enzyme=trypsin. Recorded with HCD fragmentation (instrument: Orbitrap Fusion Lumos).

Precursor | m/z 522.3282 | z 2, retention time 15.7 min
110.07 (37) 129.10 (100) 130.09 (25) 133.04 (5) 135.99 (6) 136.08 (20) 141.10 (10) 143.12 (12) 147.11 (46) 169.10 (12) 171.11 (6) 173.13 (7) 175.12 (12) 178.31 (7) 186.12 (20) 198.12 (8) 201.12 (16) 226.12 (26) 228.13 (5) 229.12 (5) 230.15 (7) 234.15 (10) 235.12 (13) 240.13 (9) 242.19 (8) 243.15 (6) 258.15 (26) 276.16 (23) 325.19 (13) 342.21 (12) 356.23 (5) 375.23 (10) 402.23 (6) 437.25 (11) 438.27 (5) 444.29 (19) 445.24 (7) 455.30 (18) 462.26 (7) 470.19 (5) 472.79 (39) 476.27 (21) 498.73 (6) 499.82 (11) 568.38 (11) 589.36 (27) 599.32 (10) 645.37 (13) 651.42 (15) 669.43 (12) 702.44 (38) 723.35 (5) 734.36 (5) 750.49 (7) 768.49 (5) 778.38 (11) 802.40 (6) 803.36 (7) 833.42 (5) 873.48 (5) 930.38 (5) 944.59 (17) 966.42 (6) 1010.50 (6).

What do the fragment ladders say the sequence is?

The neutral mass is 1042.642 Da for the 2+ precursor at m/z 522.3282.

Start at 19.018 (water plus a proton) and follow the y series from the C-terminus:
y1 147.11: +128.09 = K
y2 276.16: +129.05 = E
y3 375.23: +99.07 = V
y4 476.27: +101.04 = T
y5 589.36: +113.09 = L/I
y6 702.44: +113.08 = L/I
y8 944.59: +242.15 = a gap that may be K + N (this step gives no order)
Gap between the last y ion and the whole peptide (MH+): 99.06 = V

With a proton (1.007) as the starting point, the b ladder from the N-terminus reads:
b? 342.21: +341.20 = residues left unassigned
b? 455.30: +113.09 = L/I
b? 568.38: +113.08 = L/I
b? 669.43: +101.05 = T
b? 768.49: +99.06 = V
Last b -> MH+ - H2O (whole peptide): 257.15 = a gap that may be E + K, or R + T (this step gives no order)

These singly charged ions give only part of the sequence: V[242.15]LLTVEK. I and L are not distinguished.

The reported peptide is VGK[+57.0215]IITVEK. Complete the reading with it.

Gap 242.15 -> GK[+57.0215] (242.138)
Its calculated mass is 1042.639 Da, and the precursor gives 1042.642.

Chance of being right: 0.90
Peaks accounted for: 147.11 y1 | 276.16 y2 | 375.23 y3 | 476.27 y4 | 589.36 y5 | 702.44 y6 | 444.29 y7++ | 944.59 y8 | 472.79 y8++ | 342.21 b3 | 455.30 b4 | 568.38 b5 | 669.43 b6 | 768.49 b7 | 130.09 y1-NH3 | 258.15 y2-H2O | 325.19 b3-NH3 | 438.27 b4-NH3 | 651.42 b6-H2O | 750.49 b7-H2O | 129.10 a2 | 173.13 TV-CO internal | 201.12 TV internal | 229.12 VE internal | 243.15 GK[+57.0215] internal | 356.23 GK[+57.0215]I internal